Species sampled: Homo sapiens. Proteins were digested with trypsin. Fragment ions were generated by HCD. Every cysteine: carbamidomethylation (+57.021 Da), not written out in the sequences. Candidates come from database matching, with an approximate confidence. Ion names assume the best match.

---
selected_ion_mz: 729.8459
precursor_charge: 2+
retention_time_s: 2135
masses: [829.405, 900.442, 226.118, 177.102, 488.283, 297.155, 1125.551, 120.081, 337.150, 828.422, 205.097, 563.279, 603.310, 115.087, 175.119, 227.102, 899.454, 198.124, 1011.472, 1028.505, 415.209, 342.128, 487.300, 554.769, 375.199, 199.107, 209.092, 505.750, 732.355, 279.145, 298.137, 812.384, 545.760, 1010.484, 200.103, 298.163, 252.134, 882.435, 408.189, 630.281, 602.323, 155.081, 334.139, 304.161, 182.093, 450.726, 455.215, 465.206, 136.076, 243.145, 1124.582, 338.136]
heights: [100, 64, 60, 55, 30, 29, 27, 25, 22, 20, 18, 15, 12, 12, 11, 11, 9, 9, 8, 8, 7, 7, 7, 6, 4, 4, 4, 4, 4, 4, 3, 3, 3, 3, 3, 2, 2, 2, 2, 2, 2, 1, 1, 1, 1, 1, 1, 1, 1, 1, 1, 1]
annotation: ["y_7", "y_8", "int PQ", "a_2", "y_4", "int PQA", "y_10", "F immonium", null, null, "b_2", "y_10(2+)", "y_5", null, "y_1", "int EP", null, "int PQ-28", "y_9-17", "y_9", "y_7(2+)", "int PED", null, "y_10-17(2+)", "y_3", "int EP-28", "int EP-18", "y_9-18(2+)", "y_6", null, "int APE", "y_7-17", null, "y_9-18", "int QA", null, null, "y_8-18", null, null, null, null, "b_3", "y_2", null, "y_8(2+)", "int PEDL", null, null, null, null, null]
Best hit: GFEPQAPEDLAQ[+0.9840]R - 99%
PTMs: deamidation on Q12; Chemical formula: C63H95N17O23; Calculated mass: 1457.6787 Da; Precursor mass error: -1.0 ppm; Explained intensity: 85%; Organism: Homo sapiens; Precursor neutral mass: 1457.677 Da; Order not fixed by the main ion series: G1-F2